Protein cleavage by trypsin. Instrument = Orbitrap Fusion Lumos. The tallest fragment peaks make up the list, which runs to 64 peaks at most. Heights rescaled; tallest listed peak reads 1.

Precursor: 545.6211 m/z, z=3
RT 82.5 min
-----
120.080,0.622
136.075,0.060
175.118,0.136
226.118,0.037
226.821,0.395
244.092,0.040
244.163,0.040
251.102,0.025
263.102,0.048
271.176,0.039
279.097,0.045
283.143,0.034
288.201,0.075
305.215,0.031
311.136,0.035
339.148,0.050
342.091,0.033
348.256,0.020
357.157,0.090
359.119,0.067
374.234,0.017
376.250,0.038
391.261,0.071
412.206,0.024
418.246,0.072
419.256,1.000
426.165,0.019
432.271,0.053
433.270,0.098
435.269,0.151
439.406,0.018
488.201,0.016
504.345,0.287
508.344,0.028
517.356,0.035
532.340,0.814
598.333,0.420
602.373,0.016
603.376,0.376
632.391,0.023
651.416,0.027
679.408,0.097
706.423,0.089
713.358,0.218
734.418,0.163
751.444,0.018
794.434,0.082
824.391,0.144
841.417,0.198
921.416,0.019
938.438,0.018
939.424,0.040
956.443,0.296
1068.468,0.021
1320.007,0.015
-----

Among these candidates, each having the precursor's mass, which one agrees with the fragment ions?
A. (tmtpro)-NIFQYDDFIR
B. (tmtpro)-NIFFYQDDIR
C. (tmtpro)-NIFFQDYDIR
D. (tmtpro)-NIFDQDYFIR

(tmtpro)-NIFDQDYFIR, option D. Matched b and y fragment ions: 7 for A, 6 for B, 6 for C and 11 for D.

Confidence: 99%
Ion assignments: immonium F = 120.080, immonium Y = 136.075, y1 = 175.118, int. DQ = 244.092, int. DY-CO = 251.102, int. FD = 263.102, y2-NH3 = 271.176, int. DY = 279.097, int. YF-CO = 283.143, y2 = 288.201, intact tag = 305.215, int. YF = 311.136, int. DQD = 359.119, a1 = 391.261, y6-H2O++ = 412.206, y3-NH3 = 418.246, b1 = 419.256, int. DYF = 426.165, y3 = 435.269, a2 = 504.345, b2 = 532.340, y4 = 598.333, a3 = 651.416, b3 = 679.408, y5 = 713.358, b4 = 794.434, y6-NH3 = 824.391, y6 = 841.417, y7-H2O = 938.438, y7-NH3 = 939.424, y7 = 956.443